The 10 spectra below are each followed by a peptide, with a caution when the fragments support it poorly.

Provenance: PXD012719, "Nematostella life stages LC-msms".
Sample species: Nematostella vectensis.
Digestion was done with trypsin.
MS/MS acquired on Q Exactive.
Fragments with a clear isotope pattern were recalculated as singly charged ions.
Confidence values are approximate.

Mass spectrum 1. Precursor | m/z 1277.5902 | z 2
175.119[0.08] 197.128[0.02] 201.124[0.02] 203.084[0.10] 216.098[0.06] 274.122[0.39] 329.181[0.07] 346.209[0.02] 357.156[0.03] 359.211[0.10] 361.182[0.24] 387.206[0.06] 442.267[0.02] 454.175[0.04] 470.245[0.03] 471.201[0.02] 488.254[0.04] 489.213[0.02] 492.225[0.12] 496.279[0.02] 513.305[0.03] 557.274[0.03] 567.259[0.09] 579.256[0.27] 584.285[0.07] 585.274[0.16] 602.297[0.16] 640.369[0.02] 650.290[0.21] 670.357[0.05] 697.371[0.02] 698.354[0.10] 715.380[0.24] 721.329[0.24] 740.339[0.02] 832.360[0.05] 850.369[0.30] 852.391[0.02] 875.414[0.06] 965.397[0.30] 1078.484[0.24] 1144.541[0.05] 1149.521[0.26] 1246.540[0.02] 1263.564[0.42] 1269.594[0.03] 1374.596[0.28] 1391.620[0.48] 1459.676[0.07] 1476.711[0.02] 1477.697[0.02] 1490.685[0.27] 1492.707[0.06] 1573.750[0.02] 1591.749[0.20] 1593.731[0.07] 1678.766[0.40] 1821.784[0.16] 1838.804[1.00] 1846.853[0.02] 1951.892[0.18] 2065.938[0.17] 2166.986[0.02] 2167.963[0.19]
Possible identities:
1. MAAITNIC[Carbamidomethyl]STVQNALDEAASMGER via the M+1 peak, 0.99
Modified residues: carbamidomethylation on C8
Taxon: Nematostella vectensis
Peaks accounted for:
175.119  y1
361.182  y3
492.225  y4
579.256  y5
650.290  y6
721.329  y7
850.369  y8
965.397  y9
1078.484  y10
1149.521  y11
1263.564  y12
1391.620  y13
1490.685  y14
1591.749  y15
1678.766  y16
1838.804  y17
1951.892  y18
2065.938  y19
2166.986  y20
203.084  b2
274.122  b3
387.206  b4
488.254  b5
602.297  b6
715.380  b7
875.414  b8
832.360  y8-H2O
1246.540  y12-NH3
1374.596  y13-NH3
1821.784  y17-NH3
470.245  b5-H2O
584.285  b6-H2O
585.274  b6-NH3
697.371  b7-H2O
698.354  b7-NH3
1144.541  b11-H2O
359.211  a4
201.124  int(TV)
216.098  int(TN)
329.181  int(ITN)
442.267  int(ITNI)
489.213  int(TNIC[Carbamidomethyl])

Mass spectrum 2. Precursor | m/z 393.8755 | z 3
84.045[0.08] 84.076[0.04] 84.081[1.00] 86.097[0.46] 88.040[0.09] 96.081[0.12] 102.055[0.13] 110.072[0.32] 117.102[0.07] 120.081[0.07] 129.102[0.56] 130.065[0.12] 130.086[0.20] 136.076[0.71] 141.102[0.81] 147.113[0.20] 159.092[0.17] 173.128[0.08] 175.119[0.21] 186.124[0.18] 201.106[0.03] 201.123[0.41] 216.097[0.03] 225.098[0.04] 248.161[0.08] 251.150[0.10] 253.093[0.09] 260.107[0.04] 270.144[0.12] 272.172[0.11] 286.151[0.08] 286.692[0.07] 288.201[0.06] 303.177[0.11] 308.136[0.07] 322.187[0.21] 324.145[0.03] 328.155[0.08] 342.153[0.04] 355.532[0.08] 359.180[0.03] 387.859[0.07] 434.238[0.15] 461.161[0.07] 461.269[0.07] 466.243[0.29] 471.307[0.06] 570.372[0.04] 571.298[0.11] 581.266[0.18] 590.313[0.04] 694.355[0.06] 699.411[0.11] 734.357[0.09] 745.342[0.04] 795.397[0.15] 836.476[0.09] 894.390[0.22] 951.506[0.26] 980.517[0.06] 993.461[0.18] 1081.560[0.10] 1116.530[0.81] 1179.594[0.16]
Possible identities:
1. DLDHEVAKPR, 0.80
2. DLDHDIAKPR, 0.10
Peaks accounted for, assuming the first:
175.119  y1
272.172  y2
471.307  y4
570.372  y5
699.411  y6
836.476  y7
951.506  y8
355.532  y9^3
88.040  a1
201.123  a2
590.313  parent^2
84.045  Imm-E-H2O
84.081  Imm-K-NH3
86.097  Imm-L/I
102.055  Imm-E
110.072  Imm-H

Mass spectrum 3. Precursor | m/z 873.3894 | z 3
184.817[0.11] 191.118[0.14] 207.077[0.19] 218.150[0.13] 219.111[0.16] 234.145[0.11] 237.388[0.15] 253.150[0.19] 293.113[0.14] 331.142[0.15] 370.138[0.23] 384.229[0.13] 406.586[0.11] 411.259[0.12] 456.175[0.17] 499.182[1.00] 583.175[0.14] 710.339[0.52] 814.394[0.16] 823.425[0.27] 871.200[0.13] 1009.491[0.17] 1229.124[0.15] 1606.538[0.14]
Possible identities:
1. [Carbamyl]-YYEIVEDAPYC[Carbamidomethyl]YWISNYQAK, 0.40
2. anything else, 0.60
Peaks accounted for:
218.150  y2
710.339  y6
823.425  y7
1009.491  y8
207.077  b1
370.138  b2
499.182  b3
293.113  int(YE)

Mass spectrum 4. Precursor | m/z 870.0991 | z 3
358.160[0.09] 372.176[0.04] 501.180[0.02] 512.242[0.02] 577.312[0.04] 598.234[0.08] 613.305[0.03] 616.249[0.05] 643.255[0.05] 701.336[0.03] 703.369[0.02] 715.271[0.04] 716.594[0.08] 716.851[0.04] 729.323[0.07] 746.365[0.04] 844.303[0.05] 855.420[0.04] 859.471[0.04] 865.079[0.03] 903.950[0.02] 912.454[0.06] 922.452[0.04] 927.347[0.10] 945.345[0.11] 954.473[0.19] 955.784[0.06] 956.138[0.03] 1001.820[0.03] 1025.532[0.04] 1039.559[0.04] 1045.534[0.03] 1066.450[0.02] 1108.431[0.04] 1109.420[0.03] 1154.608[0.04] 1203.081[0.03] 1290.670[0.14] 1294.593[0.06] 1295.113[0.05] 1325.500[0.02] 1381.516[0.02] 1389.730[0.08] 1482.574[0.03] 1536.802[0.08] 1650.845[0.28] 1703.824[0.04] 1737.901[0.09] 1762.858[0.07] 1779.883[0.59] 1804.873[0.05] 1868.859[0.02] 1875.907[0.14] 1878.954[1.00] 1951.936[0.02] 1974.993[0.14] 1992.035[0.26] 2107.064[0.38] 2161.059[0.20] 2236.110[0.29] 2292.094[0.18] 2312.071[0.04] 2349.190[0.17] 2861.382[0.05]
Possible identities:
1. EELEDIVENFVHNGPRPASEGIR via the M+1 peak, 0.99
Modified residues: none
Taxon: Nematostella vectensis
Peaks accounted for:
1039.559  y10
577.312  y11^2
1290.670  y12
1389.730  y13
1536.802  y14
1650.845  y15
1779.883  y16
1878.954  y17
1992.035  y18
2107.064  y19
2236.110  y20
2349.190  y21
372.176  b3
616.249  b5
729.323  b6
1762.858  y16-NH3
598.234  b5-H2O
701.336  a6
358.160  int(LED)

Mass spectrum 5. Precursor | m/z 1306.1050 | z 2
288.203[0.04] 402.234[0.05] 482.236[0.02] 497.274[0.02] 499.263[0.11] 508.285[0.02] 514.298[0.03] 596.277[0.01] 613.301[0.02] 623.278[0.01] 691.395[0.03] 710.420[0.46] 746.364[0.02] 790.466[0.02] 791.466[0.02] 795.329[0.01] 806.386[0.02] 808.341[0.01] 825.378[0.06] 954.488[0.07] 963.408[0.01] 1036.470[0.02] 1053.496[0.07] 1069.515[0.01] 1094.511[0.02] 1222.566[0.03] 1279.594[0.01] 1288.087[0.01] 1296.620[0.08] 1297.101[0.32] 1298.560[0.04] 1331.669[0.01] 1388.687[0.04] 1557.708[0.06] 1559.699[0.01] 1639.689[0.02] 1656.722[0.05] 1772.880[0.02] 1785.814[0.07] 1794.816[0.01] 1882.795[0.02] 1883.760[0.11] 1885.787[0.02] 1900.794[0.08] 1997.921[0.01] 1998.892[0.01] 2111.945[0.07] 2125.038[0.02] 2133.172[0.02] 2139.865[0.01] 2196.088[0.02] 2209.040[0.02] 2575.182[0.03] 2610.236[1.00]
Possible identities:
1. QRVDNPDLDMEVEDEDPVPEIR via the M+1 peak, 0.90
Modified residues: none
Taxon: Nematostella vectensis
Peaks accounted for:
288.203  y2
514.298  y4
710.420  y6
954.488  y8
1069.515  y9
1557.708  y13
1785.814  y15
2111.945  y18
499.263  b4
613.301  b5
825.378  b7
1053.496  b9
1656.722  b14
1900.794  b16
497.274  y4-NH3
482.236  b4-NH3
596.277  b5-NH3
1036.470  b9-NH3
1639.689  b14-NH3
1883.760  b16-NH3
1297.101  parent-NH3^2

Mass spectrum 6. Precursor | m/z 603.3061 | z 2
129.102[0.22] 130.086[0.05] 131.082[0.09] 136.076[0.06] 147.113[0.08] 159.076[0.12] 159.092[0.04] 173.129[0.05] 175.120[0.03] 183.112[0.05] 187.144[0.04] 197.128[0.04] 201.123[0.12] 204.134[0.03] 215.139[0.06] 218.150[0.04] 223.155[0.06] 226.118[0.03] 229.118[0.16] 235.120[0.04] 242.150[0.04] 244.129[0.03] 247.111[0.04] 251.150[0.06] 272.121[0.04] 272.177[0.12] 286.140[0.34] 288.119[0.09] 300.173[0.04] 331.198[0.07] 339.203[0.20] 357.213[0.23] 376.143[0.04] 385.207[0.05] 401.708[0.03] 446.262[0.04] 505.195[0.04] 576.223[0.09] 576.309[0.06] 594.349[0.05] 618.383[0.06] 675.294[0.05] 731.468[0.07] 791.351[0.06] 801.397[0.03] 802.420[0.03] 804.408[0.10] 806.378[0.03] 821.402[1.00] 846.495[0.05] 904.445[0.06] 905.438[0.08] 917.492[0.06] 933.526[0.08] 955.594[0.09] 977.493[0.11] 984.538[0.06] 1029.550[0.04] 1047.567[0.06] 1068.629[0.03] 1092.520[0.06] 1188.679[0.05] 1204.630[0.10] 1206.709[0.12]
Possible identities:
1. WIISGGEDGAAK via the M+2 peak, 0.55
2. anything else, 0.45
Peaks accounted for:
147.113  y1
218.150  y2
791.351  y9
904.445  y10
300.173  b2
129.102  y1-H2O
130.086  y1-NH3
201.123  y2-NH3
272.177  a2
159.092  Imm-W

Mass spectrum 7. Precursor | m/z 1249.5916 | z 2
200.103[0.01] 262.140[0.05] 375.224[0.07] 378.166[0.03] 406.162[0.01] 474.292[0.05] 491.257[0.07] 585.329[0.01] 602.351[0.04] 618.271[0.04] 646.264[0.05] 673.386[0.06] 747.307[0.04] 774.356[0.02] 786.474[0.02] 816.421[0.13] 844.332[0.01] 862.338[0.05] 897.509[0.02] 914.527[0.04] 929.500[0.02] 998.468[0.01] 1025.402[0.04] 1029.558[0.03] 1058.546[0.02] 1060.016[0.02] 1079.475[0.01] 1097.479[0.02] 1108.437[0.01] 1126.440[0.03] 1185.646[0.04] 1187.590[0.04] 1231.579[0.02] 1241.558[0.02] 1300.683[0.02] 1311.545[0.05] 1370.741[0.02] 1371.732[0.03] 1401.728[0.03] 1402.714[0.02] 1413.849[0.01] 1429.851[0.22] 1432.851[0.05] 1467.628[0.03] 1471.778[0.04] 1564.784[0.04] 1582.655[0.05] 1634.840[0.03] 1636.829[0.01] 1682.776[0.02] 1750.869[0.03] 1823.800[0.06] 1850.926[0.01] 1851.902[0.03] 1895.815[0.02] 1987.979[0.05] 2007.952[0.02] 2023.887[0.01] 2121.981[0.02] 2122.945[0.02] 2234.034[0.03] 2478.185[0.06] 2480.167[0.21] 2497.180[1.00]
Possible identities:
1. YVDMHTDYTGQGVDQLAQVIDK via the M+2 peak, 0.99
Modified residues: none
Taxon: Nematostella vectensis
Peaks accounted for:
262.140  y2
375.224  y3
474.292  y4
602.351  y5
673.386  y6
786.474  y7
914.527  y8
1029.558  y9
1185.646  y11
1370.741  y13
1471.778  y14
1634.840  y15
1850.926  y17
1987.979  y18
1060.016  y19^2
2234.034  y20
378.166  b3
646.264  b5
747.307  b6
862.338  b7
1025.402  b8
1126.440  b9
1311.545  b11
1467.628  b13
1582.655  b14
1823.800  b16
2121.981  b19
585.329  y5-NH3
897.509  y8-NH3
844.332  b7-H2O
1108.437  b9-H2O
618.271  a5

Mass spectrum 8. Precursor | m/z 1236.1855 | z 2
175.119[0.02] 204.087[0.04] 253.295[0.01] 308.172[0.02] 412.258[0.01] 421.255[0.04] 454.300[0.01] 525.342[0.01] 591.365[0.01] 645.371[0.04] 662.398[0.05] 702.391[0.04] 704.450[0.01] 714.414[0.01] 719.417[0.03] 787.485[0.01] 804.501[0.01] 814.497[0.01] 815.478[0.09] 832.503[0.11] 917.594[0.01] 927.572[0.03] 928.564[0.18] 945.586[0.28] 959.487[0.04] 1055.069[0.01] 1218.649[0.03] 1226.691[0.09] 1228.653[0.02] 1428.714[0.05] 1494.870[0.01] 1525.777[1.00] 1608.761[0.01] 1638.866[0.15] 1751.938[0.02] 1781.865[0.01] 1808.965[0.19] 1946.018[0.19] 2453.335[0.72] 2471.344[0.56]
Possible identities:
1. QILGIHGLLPPC[Carbamidomethyl]VISQEIQAQR via the M+1 peak, 0.90
Modified residues: carbamidomethylation on C12
Peaks accounted for:
175.119  y1
959.487  y8
1428.714  y12
1525.777  y13
1638.866  y14
1751.938  y15
1808.965  y16
1946.018  y17
412.258  b4
525.342  b5
662.398  b6
719.417  b7
832.503  b8
945.586  b9
645.371  b6-NH3
702.391  b7-NH3
814.497  b8-H2O
815.478  b8-NH3
927.572  b9-H2O
928.564  b9-NH3
917.594  a9
1226.691  parent-H2O^2
308.172  int(GIH)
421.255  int(LGIH)

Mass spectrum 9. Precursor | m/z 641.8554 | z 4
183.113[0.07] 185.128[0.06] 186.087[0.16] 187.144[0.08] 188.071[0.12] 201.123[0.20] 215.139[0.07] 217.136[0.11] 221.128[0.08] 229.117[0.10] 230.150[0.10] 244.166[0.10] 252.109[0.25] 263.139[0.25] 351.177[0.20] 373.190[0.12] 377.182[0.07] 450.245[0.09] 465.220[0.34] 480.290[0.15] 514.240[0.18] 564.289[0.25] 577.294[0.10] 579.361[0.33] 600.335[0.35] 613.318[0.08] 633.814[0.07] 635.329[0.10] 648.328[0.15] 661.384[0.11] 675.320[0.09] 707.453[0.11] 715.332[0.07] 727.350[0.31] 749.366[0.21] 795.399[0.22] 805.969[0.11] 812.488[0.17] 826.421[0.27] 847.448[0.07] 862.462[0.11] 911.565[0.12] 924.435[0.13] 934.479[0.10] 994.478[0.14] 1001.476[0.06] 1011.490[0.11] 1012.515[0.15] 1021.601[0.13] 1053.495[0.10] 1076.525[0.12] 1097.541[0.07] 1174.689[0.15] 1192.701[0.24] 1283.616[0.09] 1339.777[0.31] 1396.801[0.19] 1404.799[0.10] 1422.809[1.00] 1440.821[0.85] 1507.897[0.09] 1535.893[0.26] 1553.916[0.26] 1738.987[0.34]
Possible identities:
1. TKLHVKPSISTFTLGQVNVHNPF, 0.99
Modified residues: none
Error: +0.5 ppm
Taxon: Nematostella vectensis
Peaks accounted for:
263.139  y2
377.182  y3
514.240  y4
613.318  y5
727.350  y6
826.421  y7
1011.490  y9
230.150  b2
480.290  b4
579.361  b5
707.453  b6
1192.701  b11
1339.777  b12
1440.821  b13
1553.916  b14
805.969  b15^2
1738.987  b16
994.478  y9-NH3
1174.689  b11-H2O
661.384  b12-H2O^2
1422.809  b13-H2O
1535.893  b14-H2O
183.113  int(SI-H2O)
186.087  int(GQ)
187.144  int(TL-CO)
201.123  int(SI)
215.139  int(TL)
252.109  int(HN)
351.177  int(NVH)
450.245  int(VNVH)
465.220  int(NVHN)

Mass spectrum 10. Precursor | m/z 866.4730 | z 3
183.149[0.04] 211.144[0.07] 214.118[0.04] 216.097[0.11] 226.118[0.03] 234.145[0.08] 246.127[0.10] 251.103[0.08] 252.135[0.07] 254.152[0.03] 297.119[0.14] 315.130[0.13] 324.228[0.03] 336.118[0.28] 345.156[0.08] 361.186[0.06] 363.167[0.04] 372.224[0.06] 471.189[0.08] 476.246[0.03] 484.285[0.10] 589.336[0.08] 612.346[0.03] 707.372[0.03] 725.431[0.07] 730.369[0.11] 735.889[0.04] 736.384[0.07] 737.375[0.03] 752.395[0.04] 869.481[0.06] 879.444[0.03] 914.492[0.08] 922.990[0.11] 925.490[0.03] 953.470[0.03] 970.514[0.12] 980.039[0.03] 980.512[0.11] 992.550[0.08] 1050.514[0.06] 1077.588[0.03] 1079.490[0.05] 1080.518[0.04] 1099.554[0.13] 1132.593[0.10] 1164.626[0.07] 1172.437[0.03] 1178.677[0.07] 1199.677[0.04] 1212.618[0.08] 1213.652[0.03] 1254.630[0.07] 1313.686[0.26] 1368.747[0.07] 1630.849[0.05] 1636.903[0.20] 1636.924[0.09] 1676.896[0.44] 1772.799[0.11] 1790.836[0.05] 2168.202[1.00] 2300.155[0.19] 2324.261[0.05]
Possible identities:
1. EGQLPLLTLFDQSQPLEEIIRR via the M+2 peak, 0.50
2. anything else, 0.50
Peaks accounted for:
1368.747  y11
1630.849  y13
922.990  y15^2
2168.202  y18
315.130  b3
612.346  y10-NH3^2
914.492  y15-NH3^2
297.119  b3-H2O
324.228  int(LPL)